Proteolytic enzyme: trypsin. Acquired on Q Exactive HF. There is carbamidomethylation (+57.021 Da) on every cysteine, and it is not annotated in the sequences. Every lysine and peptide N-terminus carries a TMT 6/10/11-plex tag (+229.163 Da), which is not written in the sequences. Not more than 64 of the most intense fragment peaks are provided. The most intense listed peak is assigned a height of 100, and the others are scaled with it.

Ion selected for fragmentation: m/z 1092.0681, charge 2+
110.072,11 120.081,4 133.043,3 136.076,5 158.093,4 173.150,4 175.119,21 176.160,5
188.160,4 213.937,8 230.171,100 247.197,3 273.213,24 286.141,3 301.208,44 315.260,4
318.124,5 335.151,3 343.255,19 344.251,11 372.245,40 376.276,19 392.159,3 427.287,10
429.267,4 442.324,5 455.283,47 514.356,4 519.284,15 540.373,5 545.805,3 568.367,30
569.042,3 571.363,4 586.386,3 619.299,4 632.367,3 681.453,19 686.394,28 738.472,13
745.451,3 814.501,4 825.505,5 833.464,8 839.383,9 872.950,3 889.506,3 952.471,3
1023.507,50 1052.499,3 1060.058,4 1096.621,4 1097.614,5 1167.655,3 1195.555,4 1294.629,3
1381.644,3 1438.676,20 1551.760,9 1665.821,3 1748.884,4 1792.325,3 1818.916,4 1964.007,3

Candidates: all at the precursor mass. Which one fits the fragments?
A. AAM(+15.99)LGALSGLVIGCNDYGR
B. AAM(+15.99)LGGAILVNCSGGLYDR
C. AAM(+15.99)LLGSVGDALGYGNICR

C, namely AAM(+15.99)LLGSVGDALGYGNICR. Matching b and y ions: 6 for A, 6 for B and 17 for C.

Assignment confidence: 0.99
Annotated peaks: 133.04 is imm. C(cam); 136.08 is imm. Y; 158.09 is y(1)-17; 175.12 is y(1); 230.17 is whole tag; 273.21 is a(1); 301.21 is b(1); 318.12 is y(2)-17; 335.15 is y(2); 344.25 is a(2); 372.25 is b(2); 392.16 is internal GYGN; 455.28 is b(3)-64; 519.28 is b(3); 568.37 is b(4)-64; 619.30 is y(5); 632.37 is b(4); 681.45 is b(5)-64; 738.47 is b(6)-64; 745.45 is b(5); 825.51 is b(7)-64; 839.38 is y(7); 889.51 is b(7); 952.47 is y(8); 1023.51 is y(9); 1060.06 is precursor-64^2; 1096.62 is b(10)-64; 1167.66 is b(11)-64; 1195.56 is y(11); 1294.63 is y(12); 1381.64 is y(13); 1438.68 is y(14); 1551.76 is y(15); 1818.92 is y(18)-64